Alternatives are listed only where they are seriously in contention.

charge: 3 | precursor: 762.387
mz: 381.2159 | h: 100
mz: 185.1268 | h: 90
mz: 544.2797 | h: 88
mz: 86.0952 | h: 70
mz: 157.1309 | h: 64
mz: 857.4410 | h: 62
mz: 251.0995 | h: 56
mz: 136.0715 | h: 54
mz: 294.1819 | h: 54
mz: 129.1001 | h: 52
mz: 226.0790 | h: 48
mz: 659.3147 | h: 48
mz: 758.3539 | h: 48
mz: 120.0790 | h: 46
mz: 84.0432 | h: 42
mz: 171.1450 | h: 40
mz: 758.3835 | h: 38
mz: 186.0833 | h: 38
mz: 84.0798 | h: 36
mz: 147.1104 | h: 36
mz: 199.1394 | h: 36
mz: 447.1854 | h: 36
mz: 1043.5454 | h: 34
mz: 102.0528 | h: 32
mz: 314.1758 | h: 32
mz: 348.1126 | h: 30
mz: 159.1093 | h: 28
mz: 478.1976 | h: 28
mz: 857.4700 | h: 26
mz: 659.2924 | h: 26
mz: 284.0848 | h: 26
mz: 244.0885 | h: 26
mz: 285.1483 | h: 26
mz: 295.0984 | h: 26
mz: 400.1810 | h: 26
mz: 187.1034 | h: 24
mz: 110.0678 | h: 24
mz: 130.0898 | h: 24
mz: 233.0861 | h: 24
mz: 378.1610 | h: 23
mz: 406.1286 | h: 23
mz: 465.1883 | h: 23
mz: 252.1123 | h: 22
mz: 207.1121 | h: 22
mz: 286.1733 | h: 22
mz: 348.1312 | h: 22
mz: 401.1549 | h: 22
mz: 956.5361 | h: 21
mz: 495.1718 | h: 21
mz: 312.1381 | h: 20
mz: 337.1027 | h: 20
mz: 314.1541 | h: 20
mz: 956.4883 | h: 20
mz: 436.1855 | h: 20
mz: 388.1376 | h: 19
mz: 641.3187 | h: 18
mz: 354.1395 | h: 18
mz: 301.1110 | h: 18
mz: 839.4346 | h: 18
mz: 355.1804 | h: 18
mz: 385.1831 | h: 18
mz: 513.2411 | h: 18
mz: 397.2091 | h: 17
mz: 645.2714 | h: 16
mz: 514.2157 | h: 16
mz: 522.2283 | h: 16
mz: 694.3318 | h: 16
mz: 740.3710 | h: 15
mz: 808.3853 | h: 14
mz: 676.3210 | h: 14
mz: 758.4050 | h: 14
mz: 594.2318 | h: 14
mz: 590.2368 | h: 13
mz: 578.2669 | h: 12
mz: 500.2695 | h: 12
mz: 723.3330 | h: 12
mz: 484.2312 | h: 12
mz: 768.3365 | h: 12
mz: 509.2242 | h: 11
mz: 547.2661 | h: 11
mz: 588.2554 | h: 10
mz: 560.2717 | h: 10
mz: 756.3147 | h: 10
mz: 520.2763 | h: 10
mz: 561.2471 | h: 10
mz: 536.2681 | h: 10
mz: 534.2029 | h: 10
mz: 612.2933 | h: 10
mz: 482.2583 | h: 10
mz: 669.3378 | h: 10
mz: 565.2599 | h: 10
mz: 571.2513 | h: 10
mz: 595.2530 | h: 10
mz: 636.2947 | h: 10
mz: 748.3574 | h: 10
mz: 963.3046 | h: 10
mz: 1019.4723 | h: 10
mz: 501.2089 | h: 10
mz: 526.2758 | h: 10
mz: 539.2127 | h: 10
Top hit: ALVGQDSSLENQSVVVDYSFK 0.99
Elemental formula: C100H157N25O36
Calculated mass: 2284.1223 Da
Matched intensity: 44%
Backbone bonds with an ion: 11 of 20
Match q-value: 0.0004
Species: Helicobacter pylori
Observed mass: 2284.139 Da
Peak identities: {"y3": 381.22, "b2": 185.13, "y4": 544.28, "Imm-L/I": 86.10, "a2": 157.13, "y7": 857.44, "y2": 294.18, "y1-H2O": 129.10, "b8": 758.35, "Imm-F": 120.08, "Imm-E-H2O": 84.04, "y6": 758.38, "Imm-K-NH3": 84.08, "y1": 147.11, "y9": 1043.55, "Imm-E": 102.05, "int(VVD)": 314.18, "y5": 659.29, "int(VGQD)": 400.18, "y1-NH3": 130.09, "int(VDY)": 378.16, "int(SVV)": 286.17, "y8": 956.49, "int(GQD)": 301.11, "y7-H2O": 839.43, "b8-H2O": 740.37, "y4-H2O": 526.28}

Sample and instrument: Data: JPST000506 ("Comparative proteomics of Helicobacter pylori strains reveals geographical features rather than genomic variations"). Conditions of this sample: organism: Helicobacter pylori. Enzyme: trypsin.